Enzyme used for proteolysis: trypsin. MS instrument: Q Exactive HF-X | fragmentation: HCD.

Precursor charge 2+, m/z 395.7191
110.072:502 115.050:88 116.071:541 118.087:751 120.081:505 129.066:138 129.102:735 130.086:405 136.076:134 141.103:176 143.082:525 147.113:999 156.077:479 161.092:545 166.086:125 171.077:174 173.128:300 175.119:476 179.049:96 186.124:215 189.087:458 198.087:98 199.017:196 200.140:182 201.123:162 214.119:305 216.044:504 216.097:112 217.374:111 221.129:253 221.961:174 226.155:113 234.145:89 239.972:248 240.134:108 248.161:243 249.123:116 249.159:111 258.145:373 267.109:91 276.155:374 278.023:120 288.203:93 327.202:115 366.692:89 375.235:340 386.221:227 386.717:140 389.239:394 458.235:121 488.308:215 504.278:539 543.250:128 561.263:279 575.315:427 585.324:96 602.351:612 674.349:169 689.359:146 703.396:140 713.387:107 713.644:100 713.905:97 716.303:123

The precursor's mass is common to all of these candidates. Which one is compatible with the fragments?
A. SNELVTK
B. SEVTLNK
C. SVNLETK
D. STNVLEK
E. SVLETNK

Answer: D
b and y ions with a match: 3 for A, 2 for B, 3 for C, 7 for D and 2 for E.

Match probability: 0.99
Fragment ions: y1 at 147.113 | y1-H2O at 129.102 | y5 at 602.351 | a2 at 161.092 | b2 at 189.087 | y1-NH3 at 130.086 | y3 at 389.239 | y2 at 276.155 | y2-H2O at 258.145 | y4 at 488.308 | b2-H2O at 171.077 | p-H2O++ at 386.717 | y6 at 703.396 | int. NVL at 327.202 | y5-NH3 at 585.324